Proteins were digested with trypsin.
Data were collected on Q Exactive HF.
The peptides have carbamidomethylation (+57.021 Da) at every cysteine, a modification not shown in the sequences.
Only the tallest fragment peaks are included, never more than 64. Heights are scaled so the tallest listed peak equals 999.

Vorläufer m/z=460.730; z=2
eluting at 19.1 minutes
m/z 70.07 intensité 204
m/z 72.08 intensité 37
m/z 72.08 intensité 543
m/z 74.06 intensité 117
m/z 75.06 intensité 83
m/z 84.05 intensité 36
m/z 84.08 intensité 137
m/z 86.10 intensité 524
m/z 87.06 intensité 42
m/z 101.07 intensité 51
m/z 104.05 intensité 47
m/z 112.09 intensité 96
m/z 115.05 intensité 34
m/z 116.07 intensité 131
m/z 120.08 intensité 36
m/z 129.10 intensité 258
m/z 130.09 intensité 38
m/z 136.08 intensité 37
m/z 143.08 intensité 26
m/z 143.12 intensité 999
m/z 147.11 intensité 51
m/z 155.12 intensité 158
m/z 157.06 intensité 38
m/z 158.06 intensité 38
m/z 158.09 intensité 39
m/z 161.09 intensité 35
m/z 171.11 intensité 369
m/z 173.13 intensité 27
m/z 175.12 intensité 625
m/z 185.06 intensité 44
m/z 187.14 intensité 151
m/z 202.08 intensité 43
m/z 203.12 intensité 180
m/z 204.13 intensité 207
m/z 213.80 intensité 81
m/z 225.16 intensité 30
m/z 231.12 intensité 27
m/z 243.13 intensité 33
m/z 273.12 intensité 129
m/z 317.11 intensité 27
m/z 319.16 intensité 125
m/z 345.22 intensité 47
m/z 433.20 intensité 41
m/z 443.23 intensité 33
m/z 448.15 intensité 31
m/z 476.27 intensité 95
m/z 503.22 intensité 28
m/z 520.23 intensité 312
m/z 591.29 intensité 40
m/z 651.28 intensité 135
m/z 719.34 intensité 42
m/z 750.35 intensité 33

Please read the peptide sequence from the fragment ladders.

The precursor sits at m/z 460.730 with charge 2+, so the neutral mass is 919.445 Da.

y ladder as read from the C-terminus, with water plus a proton (19.018) as the base:
y1 147.11: +128.09 = K
y2 204.13: +57.02 = G
y3 319.16: +115.03 = D
y4 433.20: +114.04 = N
y5 520.23: +87.03 = S
y6 651.28: +131.05 = M
y7 750.35: +99.07 = V
The gap from the last y ion to the whole peptide (MH+) is 170.10, which corresponds to a mass that would fit A + V, or G + L/I

So far the sequence reads (170.10 Da)VMSNDGK, with masses in place of the unread parts.

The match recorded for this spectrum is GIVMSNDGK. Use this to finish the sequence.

GI weighs 170.106, for the gap of 170.10.
Whole peptide: calculated 919.443 Da, measured 919.445.

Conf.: 0.99
Assigned peaks:
Imm-V	72.08
Imm-K-NH3	84.08
Imm-L/I	86.10
Imm-N	87.06
Imm-M	104.05
y1-H2O	129.10
y1-NH3	130.09
a2	143.12
y1	147.11
b2	171.11
SN internal	202.08
y2	204.13
SND internal	317.11
y3	319.16
y4	433.20
MSND internal	448.15
y5-NH3	503.22
y5	520.23
y6	651.28
y7	750.35